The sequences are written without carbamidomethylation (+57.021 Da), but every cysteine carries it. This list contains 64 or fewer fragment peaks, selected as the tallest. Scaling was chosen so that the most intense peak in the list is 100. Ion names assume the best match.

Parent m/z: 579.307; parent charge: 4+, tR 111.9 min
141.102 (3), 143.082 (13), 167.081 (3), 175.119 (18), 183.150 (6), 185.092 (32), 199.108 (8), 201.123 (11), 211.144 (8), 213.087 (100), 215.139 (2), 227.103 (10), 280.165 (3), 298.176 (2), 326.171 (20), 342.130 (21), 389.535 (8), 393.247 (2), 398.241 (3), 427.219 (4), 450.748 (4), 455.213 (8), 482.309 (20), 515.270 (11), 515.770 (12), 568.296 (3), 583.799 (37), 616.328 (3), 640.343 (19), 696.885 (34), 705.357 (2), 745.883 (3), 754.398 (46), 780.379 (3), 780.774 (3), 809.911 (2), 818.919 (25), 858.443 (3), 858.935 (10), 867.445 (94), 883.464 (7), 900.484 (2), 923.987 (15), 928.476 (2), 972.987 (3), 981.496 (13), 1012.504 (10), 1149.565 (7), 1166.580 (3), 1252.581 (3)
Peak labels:
175.12,y1 +R
482.31,y4 +PPL
900.48,y7 +MMR
450.75,y7++
515.27,y8++ +E
583.80,y9++ +H
389.54,y9+++
640.34,y10++ +L
696.89,y11++ +L
754.40,y12++ +D
818.92,y13++ +E
867.45,y14++ +P
923.99,y15++ +L
616.33,y15+++
981.50,y16++ +D
143.08,b2 +AA
883.46,y7-NH3
1012.50,y8-NH3
1149.57,y9-NH3
745.88,y12-NH3++
809.91,y13-H2O++
858.44,y14-H2O++
858.94,y14-NH3++
972.99,y16-NH3++
183.15,int(LP-CO)
185.09,int(PD-CO)
199.11,int(PE-CO)
211.14,int(LP)
213.09,int(PD)
227.10,int(PE)
326.17,int(LPD)
342.13,int(PED)
455.21,int(DLPE)
568.30,int(PEDLL)
705.36,int(PEDLLH)
515.77,y8++ iso1
Assignment: AALPDLPEDLLHEMMRPPLR (confidence 99%)
Modified residues: none; Chemical formula: C102H168N28O29S2; Explained intensity: 93%; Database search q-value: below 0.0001; Species: Cajanus cajan; Measured neutral mass: 2313.199 Da

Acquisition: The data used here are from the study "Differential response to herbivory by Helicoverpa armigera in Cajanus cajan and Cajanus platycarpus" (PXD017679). The specimen is from Cajanus cajan. Leaf proteomes of pod borer susceptible Cajanus cajan and resistant wild relative Cajanus platycarpus are compared after Helicoverpa armigera herbivory. The design likely includes control and herbivore-fed leaves at time points such as 96 h. The proteins underwent trypsin digestion. The peptides were measured on Q Exactive HF.